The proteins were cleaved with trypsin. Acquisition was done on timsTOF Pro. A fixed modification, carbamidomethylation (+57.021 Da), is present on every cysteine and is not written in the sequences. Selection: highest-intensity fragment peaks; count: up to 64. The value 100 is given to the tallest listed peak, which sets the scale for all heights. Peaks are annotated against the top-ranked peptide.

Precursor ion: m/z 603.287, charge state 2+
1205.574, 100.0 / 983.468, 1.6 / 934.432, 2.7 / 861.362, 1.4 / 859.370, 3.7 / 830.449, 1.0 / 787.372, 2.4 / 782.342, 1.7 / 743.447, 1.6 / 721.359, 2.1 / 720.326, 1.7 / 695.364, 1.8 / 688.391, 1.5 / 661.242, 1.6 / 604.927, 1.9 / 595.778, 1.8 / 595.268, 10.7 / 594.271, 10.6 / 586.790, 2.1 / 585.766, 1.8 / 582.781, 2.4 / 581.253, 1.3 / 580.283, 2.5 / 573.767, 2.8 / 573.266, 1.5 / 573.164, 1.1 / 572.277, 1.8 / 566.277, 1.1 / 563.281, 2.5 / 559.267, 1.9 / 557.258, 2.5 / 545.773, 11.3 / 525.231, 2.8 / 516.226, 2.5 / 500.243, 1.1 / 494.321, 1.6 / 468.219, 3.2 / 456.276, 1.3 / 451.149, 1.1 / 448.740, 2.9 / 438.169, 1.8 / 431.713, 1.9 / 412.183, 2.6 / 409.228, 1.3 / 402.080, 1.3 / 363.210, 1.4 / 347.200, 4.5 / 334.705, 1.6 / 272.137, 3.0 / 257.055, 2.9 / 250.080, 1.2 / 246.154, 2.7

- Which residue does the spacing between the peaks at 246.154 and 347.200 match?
  Subtraction gives 101.046, which matches the residue mass of threonine (T) (101.048).

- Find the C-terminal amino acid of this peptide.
  It is arginine (R).

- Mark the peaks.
  y2 (246.154), b2 (272.137), y3 (347.200), b9^2+ (516.226), y9^2+ (545.773), y5 (563.281), precursor-H2O^2+ (594.271), y7 (787.372), b7 (859.370), y8 (934.432), precursor (1205.574)

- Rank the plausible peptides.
    DRFSHTDTAR, very strong

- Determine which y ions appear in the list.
  y2, y3, y5, y7, y8 and y9.

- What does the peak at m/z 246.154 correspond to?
  m/z 246.154 is y2: the last 2 residues (AR), charge 1+.

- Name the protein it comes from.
  Bcr/CflA family efflux transporter (CCNA_01288, A0A0H3C6Z2), residues 129 to 138.